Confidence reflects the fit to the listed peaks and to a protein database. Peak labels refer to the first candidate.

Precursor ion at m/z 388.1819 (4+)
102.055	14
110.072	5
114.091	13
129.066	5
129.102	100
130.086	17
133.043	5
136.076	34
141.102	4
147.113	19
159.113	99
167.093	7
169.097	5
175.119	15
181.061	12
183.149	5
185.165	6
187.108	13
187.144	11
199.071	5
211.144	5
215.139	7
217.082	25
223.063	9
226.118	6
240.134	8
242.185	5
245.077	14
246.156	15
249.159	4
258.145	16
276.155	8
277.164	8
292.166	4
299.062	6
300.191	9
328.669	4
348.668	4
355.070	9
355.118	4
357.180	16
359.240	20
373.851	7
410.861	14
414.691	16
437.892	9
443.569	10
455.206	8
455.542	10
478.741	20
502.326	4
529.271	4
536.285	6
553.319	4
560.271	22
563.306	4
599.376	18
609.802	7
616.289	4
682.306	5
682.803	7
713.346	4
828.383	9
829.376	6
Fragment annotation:
- 175.119: y1 +R
- 246.156: y2 +A
- 359.240: y3 +L
- 553.319: y4 +H[+57.0215]
- 277.164: y4^2
- 713.346: y5 +C[+57.0215]
- 357.180: y5^2
- 828.383: y6 +D
- 414.691: y6^2
- 478.741: y7^2 +K
- 560.271: y8^2 +Y
- 373.851: y8^3
- 682.306: y10^2 +DE
- 455.206: y10^3
- 187.108: b2 +SV
- 348.668: y5-NH3^2
- 169.097: b2-H2O
- 159.113: a2
- 217.082: internal DE-CO
- 245.077: internal DE
- 292.166: internal YK
- 355.118: internal C[+57.0215]H[+57.0215]
- 102.055: Imm-E
- 110.072: Imm-H
- 133.043: Imm-C(cam)
- 136.076: Imm-Y
- 455.542: y10^3 13C
- 682.803: y10^2 13C
Best candidate: SVDEYKDC[+57.0215]H[+57.0215]LAR, 90%
Chemical formula: C64H100N20O23S | Monoisotopic mass: 1548.6991 Da | Precursor error: -0.4 ppm | Intensity explained: 51% | Residues the ladder does not order: S1-V2, D3-E4

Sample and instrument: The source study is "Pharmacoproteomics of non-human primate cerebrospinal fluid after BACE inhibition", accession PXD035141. Organism(s): Macaca mulatta. Sample details: material: cerebrospinal fluid. Digested with trypsin. Instrument and fragmentation method: Q Exactive, HCD.